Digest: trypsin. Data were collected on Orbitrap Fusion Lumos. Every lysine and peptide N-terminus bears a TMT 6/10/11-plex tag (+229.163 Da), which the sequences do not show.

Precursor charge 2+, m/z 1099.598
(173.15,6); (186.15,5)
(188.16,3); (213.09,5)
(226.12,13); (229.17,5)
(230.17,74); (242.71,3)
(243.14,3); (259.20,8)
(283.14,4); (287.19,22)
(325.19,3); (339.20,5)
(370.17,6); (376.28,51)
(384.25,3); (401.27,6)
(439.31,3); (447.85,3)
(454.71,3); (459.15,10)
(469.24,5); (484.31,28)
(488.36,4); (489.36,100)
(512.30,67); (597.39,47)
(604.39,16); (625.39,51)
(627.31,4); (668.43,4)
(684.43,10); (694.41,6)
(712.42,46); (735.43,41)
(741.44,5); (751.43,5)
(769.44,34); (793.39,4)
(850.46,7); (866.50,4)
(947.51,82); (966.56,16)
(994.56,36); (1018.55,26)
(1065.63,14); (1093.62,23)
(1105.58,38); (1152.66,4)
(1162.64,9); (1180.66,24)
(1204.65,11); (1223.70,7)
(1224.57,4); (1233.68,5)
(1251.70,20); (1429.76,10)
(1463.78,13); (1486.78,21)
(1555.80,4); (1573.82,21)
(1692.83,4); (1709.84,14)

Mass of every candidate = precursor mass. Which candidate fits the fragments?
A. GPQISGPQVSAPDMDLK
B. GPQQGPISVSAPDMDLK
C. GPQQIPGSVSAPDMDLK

A. Matched b and y ions by option: 25 for A, 18 for B and 18 for C.

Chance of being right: 99%
Labelled peaks: int. PD 213.09, int. PQ 226.12, intact tag 230.17, a1 259.20, int. GPQ 283.14, b1 287.19, int. PQV 325.19, int. PQI 339.20, int. SGPQ 370.17, y1 376.28, b2 384.25, int. PDMD 459.15, a3 484.31, y2 489.36, b3 512.30, a4 597.39, y3 604.39, b4 625.39, a5 684.43, b5-H2O 694.41, b5 712.42, y4 735.43, a6 741.44, b6-H2O 751.43, b6 769.44, y5 850.46, b7 866.50, y6 947.51, a8 966.56, b8 994.56, y7 1018.55, a9 1065.63, b9 1093.62, y8 1105.58, a10 1152.66, b10-H2O 1162.64, b10 1180.66, y9 1204.65, a11 1223.70, b11-H2O 1233.68, b11 1251.70, y11 1429.76, b13 1463.78, y12 1486.78, y13-H2O 1555.80, y13 1573.82, b15-NH3 1692.83, b15 1709.84